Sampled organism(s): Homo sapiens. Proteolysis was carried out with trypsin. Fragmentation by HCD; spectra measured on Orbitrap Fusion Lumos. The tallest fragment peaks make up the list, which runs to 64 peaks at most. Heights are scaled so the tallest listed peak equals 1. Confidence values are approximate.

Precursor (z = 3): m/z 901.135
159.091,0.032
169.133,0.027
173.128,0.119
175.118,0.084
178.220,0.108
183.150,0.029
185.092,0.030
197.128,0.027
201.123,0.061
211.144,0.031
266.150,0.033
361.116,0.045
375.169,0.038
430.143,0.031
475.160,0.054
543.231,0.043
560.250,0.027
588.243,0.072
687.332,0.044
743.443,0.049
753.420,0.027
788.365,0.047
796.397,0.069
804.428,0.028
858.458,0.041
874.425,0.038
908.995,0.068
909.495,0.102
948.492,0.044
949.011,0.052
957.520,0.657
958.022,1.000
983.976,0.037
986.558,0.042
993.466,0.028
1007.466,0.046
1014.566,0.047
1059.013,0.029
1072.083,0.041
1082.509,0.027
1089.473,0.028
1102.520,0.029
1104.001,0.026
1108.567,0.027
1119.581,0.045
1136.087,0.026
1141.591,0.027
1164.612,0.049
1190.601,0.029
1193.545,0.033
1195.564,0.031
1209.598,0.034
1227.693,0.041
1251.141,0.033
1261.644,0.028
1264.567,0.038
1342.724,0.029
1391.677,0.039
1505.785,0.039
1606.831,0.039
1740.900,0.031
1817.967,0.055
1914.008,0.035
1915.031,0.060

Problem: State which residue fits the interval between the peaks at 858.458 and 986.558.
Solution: The spacing comes out at 128.100. That corresponds to lysine (K), residue mass 128.095.

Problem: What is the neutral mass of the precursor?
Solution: 2700.383 Da, the result of (m/z minus 1.00728) times 3.

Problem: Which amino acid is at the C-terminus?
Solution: Arginine, symbol R.

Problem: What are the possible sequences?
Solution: TVC[+71.0371]GENLPPLTYDQLKDLNLLDR
Probability correct: 0.90
Other candidates: nothing close

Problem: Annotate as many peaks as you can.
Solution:
958.022 → y16^2 iso1
957.520 → y16^2
173.128 → a2
909.495 → y15^2 iso1
175.118 → y1
908.995 → y15^2
201.123 → b2
475.160 → int(C[+71.0371]GEN)
949.011 → y16-17^2
743.443 → y6
788.365 → b7
361.116 → int(C[+71.0371]GE)
687.332 → int(PPLTYD)
543.231 → b5-18
986.558 → y8
1227.693 → y10
858.458 → y7
1505.785 → y12
1606.831 → y13
375.169 → b3
1914.008 → y16
1251.141 → y21^2
1342.724 → y11
1141.591 → b20-17^2

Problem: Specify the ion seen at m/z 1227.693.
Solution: The peak at m/z 1227.693 is assigned to y10, which represents the last 10 residues (QLKDLNLLDR), charge 1+.

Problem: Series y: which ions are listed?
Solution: y1, y6, y7, y8, y10, y11, y12, y13, y15, y16 and y21.

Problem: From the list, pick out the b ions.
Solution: b2, b3 and b7.